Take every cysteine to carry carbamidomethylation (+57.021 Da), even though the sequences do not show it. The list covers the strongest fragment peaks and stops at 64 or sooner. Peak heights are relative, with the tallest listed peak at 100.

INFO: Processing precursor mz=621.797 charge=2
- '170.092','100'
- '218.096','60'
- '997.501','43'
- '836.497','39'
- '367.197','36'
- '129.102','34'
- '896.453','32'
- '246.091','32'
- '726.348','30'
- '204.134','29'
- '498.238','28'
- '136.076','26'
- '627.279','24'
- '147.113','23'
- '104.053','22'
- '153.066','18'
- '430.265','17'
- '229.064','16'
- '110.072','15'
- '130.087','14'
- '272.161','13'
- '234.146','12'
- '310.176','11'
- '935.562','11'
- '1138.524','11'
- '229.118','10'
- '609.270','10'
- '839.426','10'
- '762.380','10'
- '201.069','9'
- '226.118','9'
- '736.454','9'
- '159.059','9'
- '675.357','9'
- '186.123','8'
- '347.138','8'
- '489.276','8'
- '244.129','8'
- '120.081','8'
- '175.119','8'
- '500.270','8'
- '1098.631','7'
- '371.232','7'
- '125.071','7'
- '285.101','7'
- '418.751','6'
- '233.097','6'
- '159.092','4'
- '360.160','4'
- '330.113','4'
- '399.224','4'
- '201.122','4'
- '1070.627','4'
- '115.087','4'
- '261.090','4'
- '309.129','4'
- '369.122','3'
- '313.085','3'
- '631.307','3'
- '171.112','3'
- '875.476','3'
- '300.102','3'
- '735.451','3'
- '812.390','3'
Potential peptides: {"NMTGLVEMYGK": "99%"}
Modifications: none
Elemental formula: C53H87N13O17S2
Theoretical neutral mass: 1241.5784 Da
Share of listed intensity explained: 58%
Bonds covered: 9 of 10
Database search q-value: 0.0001
Observed mass: 1241.579 Da
Fragment assignments:
104.05	immonium M
129.10	y1-H2O
130.09	y1-NH3
136.08	immonium Y
147.11	y1
171.11	GL internal
186.12	y2-H2O
201.12	VE-CO internal
204.13	y2
218.10	a2
229.06	b2-NH3
229.12	VE internal
233.10	MT internal
246.09	b2
261.09	EM internal
272.16	TGL internal
330.11	b3-NH3
347.14	b3
360.16	VEM internal
367.20	y3
371.23	TGLV internal
399.22	GLVE internal
498.24	y4
609.27	y5-H2O
627.28	y5
726.35	y6
839.43	y7
896.45	y8
997.50	y9

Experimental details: Digest: trypsin. Note that the instrument was Q Exactive.